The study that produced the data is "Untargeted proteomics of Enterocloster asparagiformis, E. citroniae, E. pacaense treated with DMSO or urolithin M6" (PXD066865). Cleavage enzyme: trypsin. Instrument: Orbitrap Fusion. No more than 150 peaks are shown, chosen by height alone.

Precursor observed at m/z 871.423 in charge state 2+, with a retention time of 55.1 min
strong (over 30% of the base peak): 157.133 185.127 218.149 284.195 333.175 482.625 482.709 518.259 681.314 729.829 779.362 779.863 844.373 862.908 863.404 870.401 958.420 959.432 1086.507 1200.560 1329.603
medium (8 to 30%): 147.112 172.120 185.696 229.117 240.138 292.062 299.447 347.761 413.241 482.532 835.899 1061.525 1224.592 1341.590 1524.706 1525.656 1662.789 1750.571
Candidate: ALVEENKNYYNADAK - 99%
Explained intensity: 75%
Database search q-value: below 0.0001
Species: [Clostridium] asparagiforme
Observed mass: 1740.831 Da
Assignments: 147.112 [y(1)], 157.133 [a(2)], 185.127 [b(2)], 218.149 [y(2)], 229.117 [internal VE], 284.195 [b(3)], 333.175 [y(3)], 413.241 [b(4)], 518.259 [y(5)], 681.314 [y(6)], 729.829 [y(12)++], 779.362 [y(13)++], 779.863 [y(13)++ isotope], 835.899 [y(14)++], 844.373 [y(7)], 862.908 [prec-NH3++], 863.404 [prec-NH3++ isotope], 958.420 [y(8)], 1061.525 [b(9)], 1086.507 [y(9)], 1200.560 [y(10)], 1224.592 [b(10)], 1329.603 [y(11)], 1524.706 [b(13)]